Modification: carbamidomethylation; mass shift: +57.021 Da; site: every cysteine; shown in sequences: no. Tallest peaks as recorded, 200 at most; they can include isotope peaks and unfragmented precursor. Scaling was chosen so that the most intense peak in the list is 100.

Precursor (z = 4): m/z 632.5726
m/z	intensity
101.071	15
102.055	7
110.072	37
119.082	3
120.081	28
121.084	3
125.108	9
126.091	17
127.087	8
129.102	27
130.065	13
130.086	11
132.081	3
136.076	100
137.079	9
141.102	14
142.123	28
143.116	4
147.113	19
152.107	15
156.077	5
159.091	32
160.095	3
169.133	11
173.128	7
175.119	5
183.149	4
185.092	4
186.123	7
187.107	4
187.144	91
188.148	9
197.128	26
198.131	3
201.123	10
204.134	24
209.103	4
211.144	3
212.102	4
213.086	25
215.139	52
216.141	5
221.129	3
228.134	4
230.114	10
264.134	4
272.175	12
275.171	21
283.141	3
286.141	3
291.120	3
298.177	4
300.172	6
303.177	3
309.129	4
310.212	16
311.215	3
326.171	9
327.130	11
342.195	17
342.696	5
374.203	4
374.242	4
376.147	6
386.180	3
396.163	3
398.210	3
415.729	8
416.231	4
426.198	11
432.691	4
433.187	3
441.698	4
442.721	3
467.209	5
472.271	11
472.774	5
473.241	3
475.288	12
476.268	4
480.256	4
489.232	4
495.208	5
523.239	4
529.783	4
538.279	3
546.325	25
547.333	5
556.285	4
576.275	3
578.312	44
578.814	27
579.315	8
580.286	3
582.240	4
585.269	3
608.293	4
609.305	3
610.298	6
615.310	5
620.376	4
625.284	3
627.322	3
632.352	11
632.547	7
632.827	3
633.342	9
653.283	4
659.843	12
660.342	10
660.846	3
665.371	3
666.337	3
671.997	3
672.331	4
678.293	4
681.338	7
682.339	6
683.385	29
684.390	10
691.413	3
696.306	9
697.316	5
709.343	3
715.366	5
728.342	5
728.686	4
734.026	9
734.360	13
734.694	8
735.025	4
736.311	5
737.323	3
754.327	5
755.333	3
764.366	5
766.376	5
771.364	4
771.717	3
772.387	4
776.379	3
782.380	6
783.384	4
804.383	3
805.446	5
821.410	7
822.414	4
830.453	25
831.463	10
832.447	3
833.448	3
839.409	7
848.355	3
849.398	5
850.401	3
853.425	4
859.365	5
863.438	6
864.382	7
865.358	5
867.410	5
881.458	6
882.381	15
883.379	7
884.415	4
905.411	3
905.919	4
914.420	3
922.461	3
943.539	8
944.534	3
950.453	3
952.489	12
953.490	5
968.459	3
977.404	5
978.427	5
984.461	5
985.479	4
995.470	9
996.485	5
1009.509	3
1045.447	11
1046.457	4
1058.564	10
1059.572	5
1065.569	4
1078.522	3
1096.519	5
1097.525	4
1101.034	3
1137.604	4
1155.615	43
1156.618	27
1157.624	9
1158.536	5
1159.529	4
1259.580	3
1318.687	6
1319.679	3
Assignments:
147.113: y1+ +K
204.134: y2+ +G
275.171: y3+ +A
374.242: y4+ +V
475.288: y5+ +T
546.325: y6+ +A
683.385: y7+ +H
342.195: y7++
830.453: y8+ +F
415.729: y8++
943.539: y9+ +I
472.271: y9++
1058.564: y10+ +D
529.783: y10++
1155.615: y11+ +P
578.312: y11++
1318.687: y12+ +Y
659.843: y12++
853.425: y16++
671.997: y19+++ +GNH
734.026: y20+++ +W
771.717: y21+++ +I
215.139: b2+ +LT
129.102: y1-H2O+
130.086: y1-NH3+
186.123: y2-H2O+
187.107: y2-NH3+
665.371: y7-H2O+
1137.604: y11-H2O+
715.366: y13-NH3++
197.128: b2-H2O+
310.212: b3-H2O+
187.144: a2+
173.128: TV-CO internal
185.092: PD-CO internal
201.123: TV internal
209.103: HA internal
212.102: TQ-H2O internal
213.086: PD internal
228.134: VAG internal
230.114: TQ internal
272.175: IW-CO internal
300.172: IW internal
309.129: GNH internal
326.171: PDI internal
376.147: YPD internal
396.163: GNHS internal
473.241: PDIF internal
489.232: YPDI internal
495.208: WGNH internal
610.298: PDIFH internal
681.338: PDIFHA internal
101.071: imm(Q)
110.072: imm(H)
120.081: imm(F)
136.076: imm(Y)
159.091: imm(W)
121.084: imm(F) isotope
137.079: imm(Y) isotope
160.095: imm(W) isotope
188.148: a2+ isotope
198.131: b2-H2O+ isotope
216.141: b2+ isotope
311.215: b3-H2O+ isotope
342.696: y7++ isotope
416.231: y8++ isotope
472.774: y9++ isotope
547.333: y6+ isotope
578.814: y11++ isotope
579.315: y11++ 2nd isotope
660.342: y12++ isotope
660.846: y12++ 2nd isotope
672.331: y19+++ isotope
682.339: PDIFHA internal isotope
684.390: y7+ isotope
734.360: y20+++ isotope
734.694: y20+++ 2nd isotope
735.025: y20+++ 3rd isotope
831.463: y8+ isotope
1059.572: y10+ isotope
1156.618: y11+ isotope
1157.624: y11+ 2nd isotope
Peptide candidates:
* LTIWGNHSATQYPDIFHATVAGK (prob. 99%)
Modified residues: none
Explained intensity: 64%
Bonds covered: 16 of 22
Taxon: Streptomyces coelicolor
Order not fixed by the main ion series: L1-T2, G5-H7, S8-Q11

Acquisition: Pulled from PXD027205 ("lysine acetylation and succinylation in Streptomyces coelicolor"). Species sampled: Streptomyces coelicolor. The sample: strain: M145; material: mycelium cells; medium: TSB with 50 mM glucose; time: log phase, 2 days. Proteins were proteolysed with trypsin. Instrument and fragmentation method: Q Exactive HF-X, HCD.